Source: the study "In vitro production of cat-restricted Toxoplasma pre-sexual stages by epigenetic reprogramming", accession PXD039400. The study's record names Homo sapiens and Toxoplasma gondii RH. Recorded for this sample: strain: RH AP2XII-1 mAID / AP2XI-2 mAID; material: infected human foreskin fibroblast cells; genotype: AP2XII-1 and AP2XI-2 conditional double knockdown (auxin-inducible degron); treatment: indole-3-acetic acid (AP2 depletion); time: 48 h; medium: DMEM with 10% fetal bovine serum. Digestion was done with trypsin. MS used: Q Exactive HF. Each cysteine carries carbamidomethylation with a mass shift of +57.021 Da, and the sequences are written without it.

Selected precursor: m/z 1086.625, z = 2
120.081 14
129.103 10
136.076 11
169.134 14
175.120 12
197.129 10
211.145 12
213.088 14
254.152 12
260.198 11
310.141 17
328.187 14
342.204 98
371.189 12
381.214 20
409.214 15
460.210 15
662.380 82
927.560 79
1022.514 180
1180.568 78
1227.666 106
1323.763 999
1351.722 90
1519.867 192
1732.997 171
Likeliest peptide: LIDVPDPVPALDLGQQLQLK
Confidence in the match: 90%
Elemental formula: C99H166N24O30; Theoretical neutral mass: 2171.2202 Da; Share of listed intensity explained: 72%; Taxon: Homo sapiens; Observed mass: 2171.235 Da; Order not shown by the fragments: L1-D3, V4-D6, P7-V8, P9-D12, L13-Q18, L19-K20
Fragment annotation:
260.198 → y2
927.560 → y8
1323.763 → y12
662.380 → y12++
1519.867 → y14
342.204 → b3
129.103 → y1-H2O
1227.666 → b12-H2O
169.134 → int(VP-CO)
197.129 → int(VP)
213.088 → int(PD)
310.141 → int(PDP)
328.187 → int(IDV)